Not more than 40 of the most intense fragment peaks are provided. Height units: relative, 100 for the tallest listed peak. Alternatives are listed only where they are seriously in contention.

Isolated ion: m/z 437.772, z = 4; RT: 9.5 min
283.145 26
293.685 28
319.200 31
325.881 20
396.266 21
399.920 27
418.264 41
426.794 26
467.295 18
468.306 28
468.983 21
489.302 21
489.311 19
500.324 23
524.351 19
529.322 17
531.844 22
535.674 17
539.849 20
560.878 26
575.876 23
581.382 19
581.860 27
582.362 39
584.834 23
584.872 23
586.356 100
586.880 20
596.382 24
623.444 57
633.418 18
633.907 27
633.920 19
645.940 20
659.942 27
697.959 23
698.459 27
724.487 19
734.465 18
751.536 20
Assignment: YFKLRPKKTPAVKAT
Reliability: fairly confident
Modified residues: none
Theoretical neutral mass: 1747.0509 Da
Share of listed intensity explained: 28%
Backbone bonds with an ion: 5 of 14
Protein: ATP synthase F(0) complex subunit k, mitochondrial (Atp5mk, Q78IK2)
Position in protein: 44-58
Precursor neutral mass: 1747.059 Da
Peak identities: 283.145 -> a(2); 293.685 -> y(6)²⁺; 319.200 -> y(3); 418.264 -> y(4); 467.295 -> b(7)²⁺; 489.302 -> y(5); 581.860 -> b(9)²⁺; 586.356 -> y(6)

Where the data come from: Origin (species): Mus musculus. Experimental condition: material: liver; extract: endogenous peptide extract. These are peptides measured without any protease digest. What were the spectra measured on? timsTOF HT.